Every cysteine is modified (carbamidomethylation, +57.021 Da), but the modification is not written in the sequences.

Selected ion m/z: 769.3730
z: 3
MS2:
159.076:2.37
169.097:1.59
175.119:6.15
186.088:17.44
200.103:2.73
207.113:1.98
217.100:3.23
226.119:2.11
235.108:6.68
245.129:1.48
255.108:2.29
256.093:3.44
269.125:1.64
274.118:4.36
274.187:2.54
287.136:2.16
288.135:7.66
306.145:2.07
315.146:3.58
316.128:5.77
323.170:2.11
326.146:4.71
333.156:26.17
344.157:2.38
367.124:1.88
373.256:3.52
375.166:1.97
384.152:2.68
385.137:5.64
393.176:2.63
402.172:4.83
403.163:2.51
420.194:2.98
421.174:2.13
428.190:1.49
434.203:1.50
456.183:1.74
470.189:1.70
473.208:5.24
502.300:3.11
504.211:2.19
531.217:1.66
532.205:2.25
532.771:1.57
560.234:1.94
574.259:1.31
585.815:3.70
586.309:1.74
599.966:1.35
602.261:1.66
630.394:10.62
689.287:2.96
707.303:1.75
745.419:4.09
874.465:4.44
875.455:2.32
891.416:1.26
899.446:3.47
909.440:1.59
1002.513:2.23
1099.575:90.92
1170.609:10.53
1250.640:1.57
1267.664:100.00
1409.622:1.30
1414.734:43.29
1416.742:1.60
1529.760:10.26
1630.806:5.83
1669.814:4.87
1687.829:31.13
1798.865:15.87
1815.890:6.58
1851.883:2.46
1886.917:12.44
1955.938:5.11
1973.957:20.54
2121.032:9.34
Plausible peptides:
  NAFSAQGTDFPAPQEDKEVVR [0.99]
PTMs: none; Monoisotopic mass: 2305.0975 Da; Mass error: -0.1 ppm; Residues the ladder does not order: N1-A2
Fragment assignments: y11 = 1267.664, y9 = 1099.575, y12 = 1414.734, y15 = 1687.829, b3 = 333.156, y18 = 1973.957, b2 = 186.088, y16-NH3 = 1798.865, y17 = 1886.917, y5 = 630.394, y10 = 1170.609, y13 = 1529.760, y19 = 2121.032, internal AFS-H2O = 288.135, internal FS = 235.108, y16 = 1815.890, y1 = 175.119, y14 = 1630.806, b3-NH3 = 316.128, y18-H2O = 1955.938, y15-H2O = 1669.814, y7 = 874.465, y6 = 745.419, y10++ = 585.815, b3-H2O = 315.146, y3 = 373.256, y16-H2O++ = 899.446, internal FS-H2O = 217.100, y4 = 502.300, internal AQ = 200.103, y2 = 274.187, b4-NH3 = 403.163, internal SAQG = 344.157, internal SA = 159.076, y8 = 1002.513, internal SAQ = 287.136, internal GTDF = 421.174, internal PQ = 226.119, internal AFS = 306.145, internal FS-CO = 207.113, internal PQED = 470.189, b6-NH3 = 602.261, internal SAQ-H2O = 269.125, internal PA = 169.097, y11-NH3 = 1250.640, internal FSAQ = 434.203, internal FP = 245.129

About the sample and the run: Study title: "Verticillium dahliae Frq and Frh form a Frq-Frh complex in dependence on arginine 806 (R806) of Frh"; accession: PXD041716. Species: Verticillium dahliae JR2. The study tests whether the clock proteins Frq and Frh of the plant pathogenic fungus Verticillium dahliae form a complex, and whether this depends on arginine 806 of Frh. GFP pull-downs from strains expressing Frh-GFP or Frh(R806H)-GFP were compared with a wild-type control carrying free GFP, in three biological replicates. Experimental condition: strain: JR2; material: mycelium; medium: simulated xylem medium; time: 2 days; extract: GFP pull-down eluate. Protease: trypsin. Data acquired on Q Exactive HF. Note that fragments of known charge are reported as if singly charged.